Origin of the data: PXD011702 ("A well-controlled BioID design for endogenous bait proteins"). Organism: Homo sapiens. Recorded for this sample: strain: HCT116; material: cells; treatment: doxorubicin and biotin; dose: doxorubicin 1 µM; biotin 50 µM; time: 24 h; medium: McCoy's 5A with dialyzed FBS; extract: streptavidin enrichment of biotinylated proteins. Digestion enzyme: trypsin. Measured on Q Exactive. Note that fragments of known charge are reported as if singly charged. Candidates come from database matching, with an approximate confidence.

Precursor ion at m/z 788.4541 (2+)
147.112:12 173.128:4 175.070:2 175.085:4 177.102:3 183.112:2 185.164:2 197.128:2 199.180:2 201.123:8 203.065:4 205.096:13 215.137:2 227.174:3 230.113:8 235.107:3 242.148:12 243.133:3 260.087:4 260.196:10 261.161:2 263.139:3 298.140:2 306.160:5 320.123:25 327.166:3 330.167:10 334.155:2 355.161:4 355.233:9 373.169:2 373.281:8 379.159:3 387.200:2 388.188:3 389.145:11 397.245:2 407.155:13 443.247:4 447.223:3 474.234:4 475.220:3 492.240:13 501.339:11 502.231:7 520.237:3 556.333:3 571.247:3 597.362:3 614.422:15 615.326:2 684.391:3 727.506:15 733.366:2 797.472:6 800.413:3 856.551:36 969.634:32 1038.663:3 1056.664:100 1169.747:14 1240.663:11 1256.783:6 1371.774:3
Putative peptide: FGDSLSLEILQIIK (0.99)
Modified residues: none; Molecular formula: C73H122N16O22; Precursor error: +1.1 ppm; Bonds covered: 12 of 13; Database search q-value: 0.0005; Protein match: Signal recognition particle subunit SRP68 (SRP68, Q9UHB9); Position in protein: 54-67; Protein's organism: Homo sapiens; Precursor neutral mass: 1574.894 Da; Residues whose order the peaks leave open: F1-G2
Peak identities:
  147.112 y(1)
  173.128 int SL-28
  175.070 int DS-28
  177.102 a(2)
  183.112 int SL-18
  199.180 int IL-28
  201.123 int SL
  203.065 int DS
  205.096 b(2)
  215.137 int LE-28
  227.174 int IL
  242.148 int LQ
  243.133 int LE
  260.087 int GDS
  260.196 y(2)
  320.123 b(3)
  330.167 int SLE
  355.233 int ILQ
  373.169 int GDSL
  373.281 y(3)
  379.159 a(4)
  389.145 b(4)-18
  407.155 b(4)
  443.247 int LSLE
  501.339 y(4)
  502.231 b(5)-18
  520.237 b(5)
  614.422 y(5)
  727.506 y(6)
  856.551 y(7)
  969.634 y(8)
  1038.663 y(9)-18
  1056.664 y(9)
  1169.747 y(10)
  1256.783 y(11)